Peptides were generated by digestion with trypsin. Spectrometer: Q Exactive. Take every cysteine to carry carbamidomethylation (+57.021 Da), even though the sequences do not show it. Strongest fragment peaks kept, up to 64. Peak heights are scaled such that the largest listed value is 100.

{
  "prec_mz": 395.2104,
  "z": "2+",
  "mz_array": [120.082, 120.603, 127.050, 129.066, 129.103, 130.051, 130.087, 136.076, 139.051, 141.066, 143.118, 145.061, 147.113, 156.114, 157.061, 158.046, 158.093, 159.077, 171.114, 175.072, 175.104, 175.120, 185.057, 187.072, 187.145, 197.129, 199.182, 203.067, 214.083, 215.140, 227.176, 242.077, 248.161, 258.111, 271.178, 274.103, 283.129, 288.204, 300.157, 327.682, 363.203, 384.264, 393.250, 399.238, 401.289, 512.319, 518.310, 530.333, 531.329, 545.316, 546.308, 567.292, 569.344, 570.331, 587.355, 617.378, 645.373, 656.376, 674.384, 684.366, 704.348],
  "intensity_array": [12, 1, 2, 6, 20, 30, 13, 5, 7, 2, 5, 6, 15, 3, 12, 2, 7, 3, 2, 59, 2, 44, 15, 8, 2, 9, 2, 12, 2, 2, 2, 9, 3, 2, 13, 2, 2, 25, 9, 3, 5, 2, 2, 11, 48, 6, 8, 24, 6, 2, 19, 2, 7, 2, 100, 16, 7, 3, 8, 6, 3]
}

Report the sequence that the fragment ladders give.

For the precursor at m/z 395.2104 in charge state 2+, the neutral mass is 788.406 Da.

y series, reading in from the C-terminus, initial value water plus a proton (19.018):
y1 175.120: +156.102 = R
y2 288.204: +113.084 = L/I
y3 401.289: +113.085 = L/I
y4 530.333: +129.044 = E
y5 587.355: +57.022 = G
y6 674.384: +87.029 = S
Mass difference, last y ion to MH+: 115.03 = D

Matched peptide: DSGEILR. Calculated mass: 788.403 Da. The steps do not tell L from I, so the letters chosen there are not shown by the ladders.

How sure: 0.99
Annotation:
mz,ion
127.050,int(SG-18)
145.061,int(SG)
158.093,y1-17
159.077,int(GE-28)
175.072,a2
175.120,y1
185.057,b2-18
187.072,int(GE)
199.182,int(IL-28)
203.067,b2
227.176,int(IL)
242.077,b3-18
271.178,y2-17
274.103,int(SGE)
288.204,y2
300.157,int(GEI)
384.264,y3-17
401.289,y3
512.319,y4-18
530.333,y4
569.344,y5-18
570.331,y5-17
587.355,y5
656.376,y6-18
674.384,y6